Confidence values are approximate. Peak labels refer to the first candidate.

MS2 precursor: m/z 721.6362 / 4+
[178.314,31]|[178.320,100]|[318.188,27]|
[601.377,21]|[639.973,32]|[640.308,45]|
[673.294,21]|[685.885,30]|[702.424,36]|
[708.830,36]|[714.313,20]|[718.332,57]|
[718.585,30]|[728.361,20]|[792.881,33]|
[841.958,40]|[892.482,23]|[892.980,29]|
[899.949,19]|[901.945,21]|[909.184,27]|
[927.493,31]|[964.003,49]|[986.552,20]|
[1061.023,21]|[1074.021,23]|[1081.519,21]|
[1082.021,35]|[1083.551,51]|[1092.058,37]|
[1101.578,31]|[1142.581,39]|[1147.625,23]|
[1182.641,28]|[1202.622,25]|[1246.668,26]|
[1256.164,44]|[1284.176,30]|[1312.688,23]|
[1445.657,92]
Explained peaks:
c18²⁺ 964.003
z15²⁺ 841.958
z20²⁺ 1142.581
z19²⁺ 1092.058
c7 702.424
c10 1101.578
z25³⁺ 927.493
z12²⁺ 685.885
z23²⁺ 1284.176
z16²⁺ M+1 892.980
c22²⁺ 1182.641
c3 318.188
c23²⁺ 1246.668
c11 1202.622
z24²⁺ 1312.688
z16²⁺ 892.482
c6 601.377
c9 986.552
Ranked matches:
- SRGGLLTFHDTSPQDLIARPLAQYAR: highly likely
Modifications: none
Calculated mass: 2882.5151 Da
Precursor error: +0.2 ppm
Explained intensity: 40%
Observed mass: 2882.516 Da

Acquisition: Sample conditions: organism: Homo sapiens; method: Orbitrap Fusion Lumos, trypsin digest, EThcD. Digestion: trypsin. Fragmentation by EThcD.